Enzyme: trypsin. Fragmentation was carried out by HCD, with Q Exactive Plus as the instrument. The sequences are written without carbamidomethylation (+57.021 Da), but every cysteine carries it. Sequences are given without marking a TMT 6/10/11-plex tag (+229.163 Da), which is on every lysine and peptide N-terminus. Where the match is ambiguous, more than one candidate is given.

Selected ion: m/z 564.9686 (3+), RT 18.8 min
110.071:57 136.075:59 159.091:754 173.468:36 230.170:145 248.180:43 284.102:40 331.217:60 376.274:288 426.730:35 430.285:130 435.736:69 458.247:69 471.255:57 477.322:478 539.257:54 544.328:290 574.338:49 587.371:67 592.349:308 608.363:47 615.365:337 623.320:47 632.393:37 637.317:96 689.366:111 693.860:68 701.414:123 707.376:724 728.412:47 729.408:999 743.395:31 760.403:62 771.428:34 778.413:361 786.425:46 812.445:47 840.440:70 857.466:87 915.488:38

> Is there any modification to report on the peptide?
The answer is no.

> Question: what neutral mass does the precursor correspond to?
Subtract 1.00728 from the m/z and multiply the result by 3: 1691.884 Da.

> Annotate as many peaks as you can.
159.09 [imm(W)]; 230.17 [intact tag]; 331.22 [b_1]; 376.27 [y_1]; 430.29 [b_2]; 477.32 [y_2]; 544.33 [b_3]; 574.34 [y_3-H2O]; 587.37 [a_4]; 592.35 [y_3]; 615.37 [b_4]; 689.37 [y_4-H2O]; 701.41 [a_5]; 707.38 [y_4]; 729.41 [b_5]; 760.40 [y_5-H2O]; 778.41 [y_5]; 915.49 [b_6]

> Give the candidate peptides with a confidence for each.
TVNANWADDTK
Confidence: high
Other candidates: none close

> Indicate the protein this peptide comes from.
Metalloprotease MEP1-like protein (CTHT_0064060, G0SEK4, Chaetomium thermophilum), residues 122 to 132.

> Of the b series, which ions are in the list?
b1, b2, b3, b4, b5 and b6.